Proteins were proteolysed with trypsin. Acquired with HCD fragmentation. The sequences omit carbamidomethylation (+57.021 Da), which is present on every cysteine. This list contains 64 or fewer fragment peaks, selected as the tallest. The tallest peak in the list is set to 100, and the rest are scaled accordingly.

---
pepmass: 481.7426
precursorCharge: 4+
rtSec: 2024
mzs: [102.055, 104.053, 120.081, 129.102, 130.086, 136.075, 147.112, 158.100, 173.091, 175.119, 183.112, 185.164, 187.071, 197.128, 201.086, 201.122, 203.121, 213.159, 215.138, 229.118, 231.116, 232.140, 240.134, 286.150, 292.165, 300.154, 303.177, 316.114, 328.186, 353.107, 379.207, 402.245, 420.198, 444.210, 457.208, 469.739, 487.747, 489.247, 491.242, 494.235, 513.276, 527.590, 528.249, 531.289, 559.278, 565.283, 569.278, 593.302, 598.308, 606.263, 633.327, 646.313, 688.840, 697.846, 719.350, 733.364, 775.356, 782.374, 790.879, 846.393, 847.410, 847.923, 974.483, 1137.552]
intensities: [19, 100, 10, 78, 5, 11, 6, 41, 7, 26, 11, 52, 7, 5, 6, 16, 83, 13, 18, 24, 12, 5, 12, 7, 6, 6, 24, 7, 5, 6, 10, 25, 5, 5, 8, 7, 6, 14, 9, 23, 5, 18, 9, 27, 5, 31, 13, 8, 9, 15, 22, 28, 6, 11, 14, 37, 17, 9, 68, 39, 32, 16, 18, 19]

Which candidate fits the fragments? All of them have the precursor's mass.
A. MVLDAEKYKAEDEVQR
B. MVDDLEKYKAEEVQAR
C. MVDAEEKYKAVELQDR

A.

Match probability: 0.99
Assigned peaks: 104.053 imm(M) | 203.121 a2 | 790.879 y13^2 | 185.164 int. VL-CO | 846.393 y7 | 733.364 y12^2 | 565.283 y14^3 | 646.313 y5 | 531.289 y4 | 175.119 y1 | 402.245 y3 | 229.118 int. LD | 303.177 y2 | 633.327 y10^2 | 1137.552 y9 | 102.055 imm(E) | 974.483 y8 | 527.590 y13^3 | 775.356 y6 | 201.122 int. LD-CO | 489.247 y12^3 | 213.159 int. VL | 569.278 y9^2 | 231.116 b2 | 697.846 y11^2 | 136.075 imm(Y) | 598.308 y15^3 | 782.374 y13-NH3^2 | 286.150 y2-NH3 | 173.091 int. AE-CO | 187.071 int. DA | 316.114 int. DAE | 292.165 int. KY | 201.086 int. AE | 487.747 y8^2 | 300.154 int. LDA | 688.840 y11-H2O^2 | 513.276 y4-H2O | 328.186 int. VLD | 444.210 int. DAEK